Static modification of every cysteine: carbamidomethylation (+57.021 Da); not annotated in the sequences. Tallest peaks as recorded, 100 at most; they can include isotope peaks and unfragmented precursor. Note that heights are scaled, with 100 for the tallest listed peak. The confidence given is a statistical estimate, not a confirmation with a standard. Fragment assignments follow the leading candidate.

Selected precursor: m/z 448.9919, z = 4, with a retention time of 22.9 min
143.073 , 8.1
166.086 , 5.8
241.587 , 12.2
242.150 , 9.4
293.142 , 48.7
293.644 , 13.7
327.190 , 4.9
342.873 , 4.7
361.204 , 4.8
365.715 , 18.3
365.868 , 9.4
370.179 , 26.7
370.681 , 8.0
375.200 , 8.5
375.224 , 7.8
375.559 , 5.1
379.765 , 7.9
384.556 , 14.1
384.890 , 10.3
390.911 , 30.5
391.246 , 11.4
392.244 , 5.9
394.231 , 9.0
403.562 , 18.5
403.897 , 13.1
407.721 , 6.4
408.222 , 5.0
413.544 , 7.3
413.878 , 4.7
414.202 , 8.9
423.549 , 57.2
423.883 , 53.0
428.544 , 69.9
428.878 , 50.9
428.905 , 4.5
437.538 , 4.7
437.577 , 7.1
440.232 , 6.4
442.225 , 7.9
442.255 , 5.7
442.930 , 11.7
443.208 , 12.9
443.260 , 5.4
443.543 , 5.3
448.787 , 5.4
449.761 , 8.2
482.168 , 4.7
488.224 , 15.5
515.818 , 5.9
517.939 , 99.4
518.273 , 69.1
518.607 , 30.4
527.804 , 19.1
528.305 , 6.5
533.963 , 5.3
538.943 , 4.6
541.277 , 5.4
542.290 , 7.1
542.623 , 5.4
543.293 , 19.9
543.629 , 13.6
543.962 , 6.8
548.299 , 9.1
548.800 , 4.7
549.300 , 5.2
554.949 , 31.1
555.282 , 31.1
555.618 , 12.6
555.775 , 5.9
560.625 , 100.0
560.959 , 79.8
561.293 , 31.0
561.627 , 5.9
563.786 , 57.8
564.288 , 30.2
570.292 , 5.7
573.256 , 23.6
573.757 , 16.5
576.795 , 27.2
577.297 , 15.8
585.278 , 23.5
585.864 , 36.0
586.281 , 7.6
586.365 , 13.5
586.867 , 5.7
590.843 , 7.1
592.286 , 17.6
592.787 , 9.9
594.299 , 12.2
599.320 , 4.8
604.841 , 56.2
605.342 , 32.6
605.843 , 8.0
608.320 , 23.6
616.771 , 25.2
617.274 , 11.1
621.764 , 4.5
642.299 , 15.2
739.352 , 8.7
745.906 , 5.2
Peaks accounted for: y1 (166.09), b2 (242.15), y5^2 (293.14), y5^2 isotope (293.64), y7^2 (370.18), y7^2 isotope (370.68), b10^3 (384.56), b10^3 isotope (384.89), b11^3 (403.56), b11^3 isotope (403.90), y4 (488.22), y14^3 (517.94), y14^3 isotope (518.27), y14^3 2nd isotope (518.61), b9^2 (527.80), b9^2 isotope (528.31), b15^3 (543.29), b15^3 isotope (543.63), b15^3 2nd isotope (543.96), y15^3 (560.63), y15^3 isotope (560.96), y15^3 2nd isotope (561.29), y15^3 3rd isotope (561.63), y5 (585.28), y5 isotope (586.28), b11^2 (604.84), b11^2 isotope (605.34), b11^2 2nd isotope (605.84), y6 (642.30), y7 (739.35), b14^2 (745.91)
Putative peptide: IQERASKQLPGPGQHF, secure, 99%
Modified residues: none
Explained intensity: 46%
Backbone bonds with an ion: 8 of 15
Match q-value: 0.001
Protein's organism: Chlamydomonas reinhardtii
Neutral mass: 1791.938 Da

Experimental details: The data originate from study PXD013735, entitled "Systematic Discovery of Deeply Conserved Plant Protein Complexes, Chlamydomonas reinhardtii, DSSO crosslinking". The biological source of the sample is Chlamydomonas reinhardtii. Sample conditions: run type: fraction series; strain: UTEX 90; material: whole-cell native extract; treatment: DSSO crosslinking (0.5 mM, 1 hour); extract: size exclusion chromatography fraction of native extract; fraction: SEC fraction 16. enzyme=chymotrypsin. Tandem mass spectra were obtained on Orbitrap Fusion Lumos by means of CID fragmentation.